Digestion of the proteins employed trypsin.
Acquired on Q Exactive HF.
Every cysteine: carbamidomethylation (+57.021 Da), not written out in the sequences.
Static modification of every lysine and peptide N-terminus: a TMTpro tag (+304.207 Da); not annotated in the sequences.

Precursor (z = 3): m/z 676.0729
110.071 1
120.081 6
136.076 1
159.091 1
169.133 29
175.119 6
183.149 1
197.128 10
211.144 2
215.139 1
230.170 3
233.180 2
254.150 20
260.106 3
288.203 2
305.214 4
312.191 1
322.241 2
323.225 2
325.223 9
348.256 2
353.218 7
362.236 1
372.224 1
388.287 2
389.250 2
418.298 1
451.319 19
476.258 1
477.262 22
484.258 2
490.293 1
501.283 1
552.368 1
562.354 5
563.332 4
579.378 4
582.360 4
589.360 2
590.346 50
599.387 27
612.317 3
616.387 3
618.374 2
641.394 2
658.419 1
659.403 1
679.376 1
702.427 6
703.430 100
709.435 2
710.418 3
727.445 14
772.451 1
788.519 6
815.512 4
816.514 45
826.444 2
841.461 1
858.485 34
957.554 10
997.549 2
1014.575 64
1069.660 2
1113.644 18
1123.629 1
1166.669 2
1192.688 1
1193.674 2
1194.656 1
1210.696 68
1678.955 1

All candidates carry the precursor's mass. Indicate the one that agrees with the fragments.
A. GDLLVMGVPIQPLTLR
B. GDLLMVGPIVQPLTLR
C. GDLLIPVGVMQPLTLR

C, sequence GDLLIPVGVMQPLTLR. Series b and y, matched ions: 9 for A, 9 for B and 16 for C.

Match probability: 0.99
Fragment ions: b4 (703.430), y11 (1210.696), y9 (1014.575), b3 (590.346), b5 (816.514), y7 (858.485), int PV-CO (169.133), y5 (599.387), b2 (477.262), int PVG (254.150), y10 (1113.644), y6 (727.445), int PV (197.128), y8 (957.554), int PVGV (353.218), y1 (175.119), a5 (788.519), a3 (562.354), y5-NH3 (582.360), intact tag (305.214), y6-NH3 (710.418), int MQ (260.106), int PVGVMQ (612.317), y6-H2O (709.435), y3 (389.250), y9-NH3 (997.549), int PVGVM (484.258), int IP (211.144), y11-NH3 (1193.674), b8 (1069.660), y2 (288.203), y11-H2O (1192.688), int PLT (312.191), y3-NH3 (372.224), y7-NH3 (841.461), int IP-CO (183.149), b1 (362.236), int LT (215.139)